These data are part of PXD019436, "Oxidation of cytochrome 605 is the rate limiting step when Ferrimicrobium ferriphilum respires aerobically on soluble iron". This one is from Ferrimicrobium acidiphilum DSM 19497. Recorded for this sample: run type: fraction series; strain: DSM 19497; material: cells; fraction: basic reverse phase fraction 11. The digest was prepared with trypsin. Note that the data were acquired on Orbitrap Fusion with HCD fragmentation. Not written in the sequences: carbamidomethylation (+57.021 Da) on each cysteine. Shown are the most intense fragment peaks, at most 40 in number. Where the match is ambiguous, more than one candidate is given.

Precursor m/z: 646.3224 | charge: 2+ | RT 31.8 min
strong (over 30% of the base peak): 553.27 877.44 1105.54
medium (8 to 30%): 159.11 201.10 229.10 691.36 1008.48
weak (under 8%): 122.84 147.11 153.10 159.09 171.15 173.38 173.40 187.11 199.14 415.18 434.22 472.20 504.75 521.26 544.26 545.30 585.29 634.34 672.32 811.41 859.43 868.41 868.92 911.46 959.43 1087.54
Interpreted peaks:
y1: 147.11
Imm-W: 159.09
a2: 159.11
b2: 187.11
PM-CO internal: 201.10
PM internal: 229.10
PMW internal: 415.18
y4: 434.22
PMWG internal: 472.20
y9++: 504.75
y5: 521.26
y10-H2O++: 544.26
y10++: 553.27
PMWGL internal: 585.29
y6: 634.34
y7: 691.36
y8-H2O: 859.43
y8: 877.44
y9: 1008.48
y10: 1105.54
Ranking:
- SVPMWGLSGTEK	0.99
Mods: none | Calculated mass: 1290.6278 Da | Intensity explained: 90% | Bonds covered: 8 of 11 | Protein match: Uncharacterized protein (FEAC_24950, A0A0D8FU75) | Observed mass: 1290.630 Da | Specificity: one end was not made by the enzyme